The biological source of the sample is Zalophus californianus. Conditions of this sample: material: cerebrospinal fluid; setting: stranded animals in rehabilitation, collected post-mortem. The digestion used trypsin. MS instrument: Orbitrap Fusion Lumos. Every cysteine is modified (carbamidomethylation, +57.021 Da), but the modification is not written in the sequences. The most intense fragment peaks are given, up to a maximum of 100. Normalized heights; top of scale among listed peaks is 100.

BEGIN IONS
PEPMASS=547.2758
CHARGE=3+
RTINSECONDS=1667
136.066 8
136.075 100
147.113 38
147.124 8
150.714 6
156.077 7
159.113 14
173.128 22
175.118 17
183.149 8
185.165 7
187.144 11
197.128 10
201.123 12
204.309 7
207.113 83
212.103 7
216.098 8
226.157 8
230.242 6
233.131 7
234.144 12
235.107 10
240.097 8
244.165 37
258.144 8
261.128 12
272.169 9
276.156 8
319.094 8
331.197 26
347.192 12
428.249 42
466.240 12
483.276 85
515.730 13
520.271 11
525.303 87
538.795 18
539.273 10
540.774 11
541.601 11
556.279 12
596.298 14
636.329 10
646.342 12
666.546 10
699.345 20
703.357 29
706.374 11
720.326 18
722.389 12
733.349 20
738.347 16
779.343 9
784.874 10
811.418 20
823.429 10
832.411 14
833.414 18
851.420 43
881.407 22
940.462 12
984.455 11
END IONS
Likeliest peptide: AYTINHEASQPPPSK
Confidence: very strong
PTMs: none
Mass error: +3.3 ppm
Share of listed intensity explained: 46%
Protein match: Calmin (CLMN, A0A6J2B2X9)
Protein positions: 335-349
Order not shown by the fragments: A1-Y2, T3-I4, A8-Q10
Ion assignments: 147.113 [y1], 234.144 [y2], 331.197 [y3], 428.249 [y4], 525.303 [y5], 811.418 [y8], 940.462 [y9], 539.273 [y10^2+], 596.298 [y11^2+], 703.357 [y13^2+], 235.107 [b2], 636.329 [y6-17], 722.389 [y7-18], 738.347 [b14-18^2+], 207.113 [a2], 541.601 [p-17^3+], 216.098 [SQ internal], 466.240 [TINH internal], 136.075 [immonium Y]